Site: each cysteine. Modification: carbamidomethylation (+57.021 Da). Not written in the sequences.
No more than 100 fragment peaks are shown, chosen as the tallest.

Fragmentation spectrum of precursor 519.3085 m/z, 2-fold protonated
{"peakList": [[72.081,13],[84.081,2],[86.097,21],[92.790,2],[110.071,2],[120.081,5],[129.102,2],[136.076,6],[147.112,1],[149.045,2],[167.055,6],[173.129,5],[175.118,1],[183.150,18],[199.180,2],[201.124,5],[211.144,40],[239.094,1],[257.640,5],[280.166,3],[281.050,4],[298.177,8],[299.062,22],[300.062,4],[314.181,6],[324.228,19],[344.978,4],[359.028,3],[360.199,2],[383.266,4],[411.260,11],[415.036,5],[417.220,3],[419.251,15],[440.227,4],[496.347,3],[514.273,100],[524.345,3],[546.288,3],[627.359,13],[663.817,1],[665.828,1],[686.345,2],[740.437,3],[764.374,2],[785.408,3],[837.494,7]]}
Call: LSPLLPGGGGR[Methyl]
How sure: secure
Alternatives: none
Modifications: methylation on R11 | Theoretical neutral mass: 1036.6029 Da | Explained intensity: 74% | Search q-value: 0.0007 | Protein match: Melanoma inhibitory activity protein 2 (MIA2, Q96PC5) | Position in protein: 1155-1165 | Taxon: Homo sapiens | Order taken from the database: L1-S2, G8-R11
Peaks accounted for: Imm-L/I 86.097, a2 173.129, PL-CO internal 183.150, b2 201.124, PL internal 211.144, y6 2+ 257.640, b3-H2O 280.166, b3 298.177, y7 2+ 314.181, PLL internal 324.228, y4 360.199, a4 383.266, b4 411.260, y5 417.220, y9 2+ 419.251, a5 496.347, y6 514.273, b5 524.345, y7 627.359, y8 740.437, y9 837.494

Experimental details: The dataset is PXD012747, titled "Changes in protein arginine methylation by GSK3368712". Organism(s): Homo sapiens. Proteolysis was carried out with trypsin. Ions fragmented via HCD.